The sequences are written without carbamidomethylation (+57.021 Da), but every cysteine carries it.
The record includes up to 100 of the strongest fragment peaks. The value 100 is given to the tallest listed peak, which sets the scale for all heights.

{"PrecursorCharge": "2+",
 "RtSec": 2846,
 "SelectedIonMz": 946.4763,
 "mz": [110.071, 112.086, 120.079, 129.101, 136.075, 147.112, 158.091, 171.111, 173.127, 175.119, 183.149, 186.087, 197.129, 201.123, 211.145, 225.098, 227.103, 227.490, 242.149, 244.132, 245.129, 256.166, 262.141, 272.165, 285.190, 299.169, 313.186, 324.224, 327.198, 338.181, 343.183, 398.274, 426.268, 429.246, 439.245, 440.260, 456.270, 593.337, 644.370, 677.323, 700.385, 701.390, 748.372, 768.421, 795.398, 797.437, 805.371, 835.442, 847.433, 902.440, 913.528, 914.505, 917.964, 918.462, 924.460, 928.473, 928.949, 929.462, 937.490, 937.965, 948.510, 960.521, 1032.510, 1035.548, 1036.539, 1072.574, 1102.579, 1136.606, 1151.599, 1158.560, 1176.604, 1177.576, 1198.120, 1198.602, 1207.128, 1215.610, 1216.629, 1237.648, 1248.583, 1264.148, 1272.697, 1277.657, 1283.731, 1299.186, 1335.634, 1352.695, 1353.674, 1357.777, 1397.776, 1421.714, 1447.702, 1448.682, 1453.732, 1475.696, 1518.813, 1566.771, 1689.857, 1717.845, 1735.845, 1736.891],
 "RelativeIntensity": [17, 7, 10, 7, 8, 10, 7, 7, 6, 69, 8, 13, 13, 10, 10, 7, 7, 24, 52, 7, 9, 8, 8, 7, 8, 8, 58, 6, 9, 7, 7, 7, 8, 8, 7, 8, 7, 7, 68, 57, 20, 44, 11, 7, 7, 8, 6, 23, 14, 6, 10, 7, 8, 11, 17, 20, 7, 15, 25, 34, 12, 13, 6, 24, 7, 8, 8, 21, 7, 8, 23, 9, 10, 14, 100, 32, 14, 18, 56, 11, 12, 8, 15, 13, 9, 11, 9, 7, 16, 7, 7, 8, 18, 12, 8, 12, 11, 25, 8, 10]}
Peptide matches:
  ANLQIDQLNTDLNLER + a sodium ion in place of a proton (+21.982 Da) (site open), strong, 90%
Observed mass: 1890.938 Da
Assigned peaks:
- 112.086: imm. R-NH3
- 158.091: a(2)
- 175.119: y(1)
- 186.087: b(2)
- 299.169: b(3)
- 644.370: y(5)
- 677.323: b(6)
- 805.371: b(7)
- 902.440: y(15)-NH3++
- 918.462: b(8)
- 937.490: precursor-H2O++
- 937.965: precursor-NH3++
- 1032.510: b(9)
- 1198.602: y(10)-NH3
- 1215.610: y(10)
- 1248.583: b(11)
- 1335.634: y(11)-NH3
- 1447.702: y(12)-H2O
- 1448.682: y(12)-NH3
- 1475.696: b(13)
- 1689.857: y(14)-NH3
- 1717.845: b(15)

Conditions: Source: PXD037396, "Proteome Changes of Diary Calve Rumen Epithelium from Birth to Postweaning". Origin (species): Bos taurus. Rumen epithelium ground in liquid nitrogen, lysed in urea buffer, reduced, alkylated, acetone precipitated, trypsin digested and C18 desalted. Label-free nanoLC-MS/MS on a C18 column with a Q Exactive HF, data-dependent top-40 HCD. Sample conditions: strain: Holstein; material: rumen epithelium. The proteins underwent trypsin digestion. The measurements used Q Exactive HF as the mass spectrometer and HCD for fragmentation.